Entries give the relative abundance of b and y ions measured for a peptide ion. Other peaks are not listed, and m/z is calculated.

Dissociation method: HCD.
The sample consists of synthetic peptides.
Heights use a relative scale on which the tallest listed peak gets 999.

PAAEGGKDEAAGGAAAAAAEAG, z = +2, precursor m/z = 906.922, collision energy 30
<pre>
147.076  60 (y2)
169.097  190 (b2)
240.134  180 (b3)
276.119  60 (y3)
347.156  60 (y4)
369.177  230 (b4)
418.193  50 (y5)
426.198  40 (b5)
483.220  40 (b6)
489.230  50 (y6)
499.233  20 (b11++)
527.744  20 (b12++)
556.254  150 (b13++)
560.267  20 (y7)
591.773  470 (b14++)
611.315  70 (b7)
627.291  919 (b15++)
631.305  20 (y8)
662.810  999 (b16++)
698.329  739 (b17++)
726.342  70 (b8)
733.847  350 (b18++)
769.366  90 (b19++)
833.887  70 (b20++)
855.384  90 (b9)
869.406  20 (b21++)
926.421  170 (b10)
997.458  200 (b11)
1054.480  50 (b12)
1111.501  60 (b13)
1182.539  130 (b14)
1253.576  120 (b15)
1324.613  130 (b16)
1395.650  100 (b17)
1444.666  10 (y18)
1466.687  50 (b18)
1537.724  20 (b19)
</pre>

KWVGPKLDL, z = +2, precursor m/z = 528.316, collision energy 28
<pre>
247.129  318 (y2)
315.182  198 (b2)
348.713  22 (b6++)
360.213  66 (y3)
405.255  121 (b7++)
414.250  285 (b3)
462.769  593 (b8++)
464.269  11 (y8++)
471.271  77 (b4)
488.308  44 (y4)
568.324  44 (b5)
585.361  252 (y5)
642.382  812 (y6)
696.419  198 (b6)
741.451  999 (y7)
809.503  176 (b7)
924.530  66 (b8)
927.530  823 (y8)
</pre>

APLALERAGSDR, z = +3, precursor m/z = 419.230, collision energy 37
<pre>
169.097  140 (b2)
175.119  519 (y1)
282.181  80 (b3)
290.146  10 (y2)
331.172  160 (y6++)
377.178  20 (y3)
395.694  50 (y7++)
434.199  100 (y4)
452.236  150 (y8++)
487.754  919 (y9++)
505.237  210 (y5)
544.296  999 (y10++)
592.823  120 (y11++)
</pre>

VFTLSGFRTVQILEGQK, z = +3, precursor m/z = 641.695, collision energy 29
<pre>
147.113  60 (y1)
247.144  230 (b2)
332.193  90 (y3)
348.192  100 (b3)
461.235  50 (y4)
548.308  10 (b5)
574.320  40 (y5)
659.878  20 (y11++)
687.404  30 (y6)
688.388  190 (y12++)
731.904  539 (y13++)
788.446  280 (y14++)
815.462  30 (y7)
838.970  999 (y15++)
912.504  180 (y16++)
</pre>

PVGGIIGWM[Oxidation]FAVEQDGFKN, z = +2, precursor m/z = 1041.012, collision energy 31
<pre>
197.128  300 (b2)
254.150  220 (b3)
261.156  200 (y2)
311.171  729 (b4)
424.255  999 (b5)
465.246  210 (y4)
537.340  430 (b6)
580.273  160 (y5)
594.361  120 (b7)
708.331  200 (y6)
780.440  70 (b8)
837.374  390 (y7)
927.476  110 (b9)
936.442  190 (y8)
1007.479  170 (y9)
1145.581  80 (b11)
1154.548  170 (y10)
1244.650  110 (b12)
1301.583  90 (y11)
1487.662  70 (y12)
1544.684  240 (y13)
1657.768  80 (y14)
</pre>

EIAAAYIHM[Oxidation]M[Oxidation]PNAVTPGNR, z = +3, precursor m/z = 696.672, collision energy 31
<pre>
175.119  90 (y1)
222.122  110 (y4++)
243.134  470 (b2)
272.646  40 (y5++)
314.171  200 (b3)
346.183  50 (y3)
385.208  90 (b4)
443.236  999 (y4)
456.245  10 (b5)
463.246  80 (y9++)
544.284  889 (y5)
610.282  20 (y11++)
619.309  20 (b6)
643.352  430 (y6)
678.811  420 (y12++)
714.389  310 (y7)
735.353  150 (y13++)
816.885  230 (y14++)
828.432  110 (y8)
852.403  320 (y15++)
887.922  260 (y16++)
923.440  490 (y17++)
925.485  689 (y9)
1072.520  130 (y10)
1219.556  110 (y11)
1356.615  50 (y12)
</pre>

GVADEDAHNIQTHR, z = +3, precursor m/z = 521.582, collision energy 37
<pre>
157.097  749 (b2)
175.119  430 (y1)
228.134  80 (b3)
312.178  190 (y2)
384.709  20 (y6++)
413.226  310 (y3)
453.239  549 (y7++)
488.757  300 (y8++)
541.284  480 (y4)
546.271  210 (y9++)
610.792  270 (y10++)
654.368  440 (y5)
668.305  330 (y11++)
694.813  80 (b13++)
703.824  639 (y12++)
768.411  999 (y6)
795.327  20 (b8)
905.470  390 (y7)
976.507  110 (y8)
1091.534  80 (y9)
1220.577  30 (y10)
</pre>

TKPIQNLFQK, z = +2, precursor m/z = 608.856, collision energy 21
<pre>
147.113  40 (y1)
230.150  509 (b2)
275.171  20 (y2)
422.240  20 (y3)
494.285  410 (y8++)
558.332  20 (y9++)
649.367  20 (y5)
777.425  30 (y6)
890.509  10 (y7)
942.541  20 (b8)
987.562  999 (y8)
1070.599  30 (b9)
</pre>

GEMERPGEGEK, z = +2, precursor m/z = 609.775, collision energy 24
<pre>
147.113  410 (y1)
187.071  80 (b2)
276.155  60 (y2)
318.112  40 (b3)
333.177  559 (y3)
386.701  70 (y7++)
447.154  80 (b4)
516.743  999 (y9++)
536.722  60 (b10++)
603.255  609 (b5)
616.294  440 (y6)
772.395  310 (y7)
886.372  500 (b8)
901.437  140 (y8)
1032.478  120 (y9)
1072.436  659 (b10)
</pre>

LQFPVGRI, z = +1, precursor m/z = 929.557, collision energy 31
<pre>
242.150  110 (b2)
288.203  10 (y2)
345.224  20 (y3)
389.218  50 (b3)
486.271  10 (b4)
541.346  80 (y5)
585.340  30 (b5)
688.414  40 (y6)
798.462  90 (b7)
816.473  999 (y7)
</pre>

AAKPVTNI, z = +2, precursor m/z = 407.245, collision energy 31
<pre>
132.102  999 (y1)
143.081  555 (b2)
246.145  366 (y2)
271.176  278 (b3)
347.193  111 (y3)
467.298  755 (b5)
543.314  200 (y5)
568.345  477 (b6)
671.409  500 (y6)
682.388  477 (b7)
742.446  133 (y7)
</pre>